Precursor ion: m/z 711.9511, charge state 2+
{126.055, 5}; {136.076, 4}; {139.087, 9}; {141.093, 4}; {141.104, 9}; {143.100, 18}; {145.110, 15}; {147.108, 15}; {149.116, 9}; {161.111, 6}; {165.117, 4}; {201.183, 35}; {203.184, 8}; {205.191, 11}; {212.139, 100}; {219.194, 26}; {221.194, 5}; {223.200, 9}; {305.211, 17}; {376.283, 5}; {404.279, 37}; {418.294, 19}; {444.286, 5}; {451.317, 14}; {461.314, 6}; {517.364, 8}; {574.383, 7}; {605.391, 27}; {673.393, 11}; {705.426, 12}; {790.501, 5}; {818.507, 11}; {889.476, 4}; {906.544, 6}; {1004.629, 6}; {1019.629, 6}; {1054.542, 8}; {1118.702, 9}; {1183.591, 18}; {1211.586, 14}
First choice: [+304.2054]-VIGMLPGK[+304.2054]
Confidence in the match: almost certain
Mods: an iTRAQ 8-plex tag on the N-terminus and an iTRAQ 8-plex tag on K8 | Chemical formula: C51[13C]14H115N15[15N]2O15S | Calculated monoisotopic mass: 1421.8890 Da | Precursor error: -0.9 ppm | Bonds covered: 6 of 7 | Neutral mass: 1421.888 Da
Annotation: 451.317 -> y1+, 605.391 -> y3+, 906.544 -> y6+, 1019.629 -> y7+, 404.279 -> b1+, 517.364 -> b2+, 574.383 -> b3+, 705.426 -> b4+, 818.507 -> b5+, 376.283 -> a1+, 305.211 -> whole tag

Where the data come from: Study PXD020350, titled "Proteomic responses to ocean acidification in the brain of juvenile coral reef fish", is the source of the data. This one is from Acanthochromis polyacanthus. Sample conditions: material: whole brain; time: juvenile, 5 weeks old; extract: protein, tryptic peptides, SCX fractionated; mixed channels: control and elevated CO2 (short-term, long-term, inter-generational) for sensitive and tolerant parental phenotypes. The protease here was trypsin. The data come from Q Exactive HF.